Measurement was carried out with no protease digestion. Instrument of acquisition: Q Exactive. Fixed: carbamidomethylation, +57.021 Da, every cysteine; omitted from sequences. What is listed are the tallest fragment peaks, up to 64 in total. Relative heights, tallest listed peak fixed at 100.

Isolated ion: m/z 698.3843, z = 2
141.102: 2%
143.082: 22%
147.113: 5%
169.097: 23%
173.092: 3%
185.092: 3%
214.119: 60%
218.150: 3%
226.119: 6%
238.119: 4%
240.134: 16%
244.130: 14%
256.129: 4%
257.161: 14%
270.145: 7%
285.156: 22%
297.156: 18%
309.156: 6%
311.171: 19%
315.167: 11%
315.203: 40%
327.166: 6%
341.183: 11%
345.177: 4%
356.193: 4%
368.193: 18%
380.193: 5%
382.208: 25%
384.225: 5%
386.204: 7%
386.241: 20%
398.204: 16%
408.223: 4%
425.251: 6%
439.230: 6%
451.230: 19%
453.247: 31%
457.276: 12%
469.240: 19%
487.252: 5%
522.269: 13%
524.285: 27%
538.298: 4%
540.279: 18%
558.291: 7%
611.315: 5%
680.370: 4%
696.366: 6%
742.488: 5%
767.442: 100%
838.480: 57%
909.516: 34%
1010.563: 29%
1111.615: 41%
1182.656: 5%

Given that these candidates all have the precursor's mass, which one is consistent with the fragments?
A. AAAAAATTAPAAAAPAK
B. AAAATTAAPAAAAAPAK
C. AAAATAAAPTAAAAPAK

Candidate B: AAAATTAAPAAAAAPAK. How many b and y ions does each candidate match? 13 for A, 18 for B and 13 for C.

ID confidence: 0.99
Identified fragments:
141.102: AP-CO internal
143.082: b2
147.113: y1
169.097: AP internal
173.092: AT internal
214.119: b3
218.150: y2
226.119: AAT-H2O internal
240.134: AAP internal
244.130: AAT internal
257.161: a4
285.156: b4
311.171: AAPA internal
315.167: AAAT internal
315.203: y3
341.183: TAAP internal
345.177: AATT internal
368.193: b5-H2O
382.208: PAAAA internal
384.225: y9++
386.204: b5
386.241: y4
453.247: PAAAAA internal
457.276: y5
469.240: b6-H2O
487.252: b6
540.279: b7-H2O
558.291: b7
611.315: b8-H2O
767.442: y9
838.480: y10
909.516: y11
1010.563: y12
1111.615: y13
1182.656: y14